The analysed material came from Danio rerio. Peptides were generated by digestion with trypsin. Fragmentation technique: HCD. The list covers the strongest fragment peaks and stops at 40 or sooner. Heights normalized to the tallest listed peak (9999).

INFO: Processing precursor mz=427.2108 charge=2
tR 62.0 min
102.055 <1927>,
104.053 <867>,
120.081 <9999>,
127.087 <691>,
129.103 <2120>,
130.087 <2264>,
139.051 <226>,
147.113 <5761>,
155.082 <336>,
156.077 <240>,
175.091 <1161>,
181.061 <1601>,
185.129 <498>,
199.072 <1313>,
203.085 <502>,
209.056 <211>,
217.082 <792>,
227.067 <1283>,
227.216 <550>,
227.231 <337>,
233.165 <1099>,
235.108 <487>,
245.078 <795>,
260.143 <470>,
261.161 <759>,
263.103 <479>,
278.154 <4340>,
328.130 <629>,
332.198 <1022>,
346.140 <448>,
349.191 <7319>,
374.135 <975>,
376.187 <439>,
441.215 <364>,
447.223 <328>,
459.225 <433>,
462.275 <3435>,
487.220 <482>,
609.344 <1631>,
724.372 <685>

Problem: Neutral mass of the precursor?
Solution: (m/z − 1.00728) × 2 = 852.407 Da.

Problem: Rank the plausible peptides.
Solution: EDFLAMK (99%)

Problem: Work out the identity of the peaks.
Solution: 102.055 a1; 104.053 immonium M; 120.081 immonium F; 129.103 y1-H2O; 130.087 y1-NH3; 147.113 y1; 175.091 int. AM-CO; 185.129 int. LA; 203.085 int. AM; 217.082 a2; 227.067 b2-H2O; 233.165 int. FL-CO; 235.108 int. DF-CO; 245.078 b2; 260.143 y2-H2O; 261.161 int. FL; 263.103 int. DF; 278.154 y2; 332.198 int. FLA; 349.191 y3; 374.135 b3-H2O; 376.187 int. DFL; 447.223 int. DFLA; 462.275 y4; 487.220 b4-H2O; 609.344 y5; 724.372 y6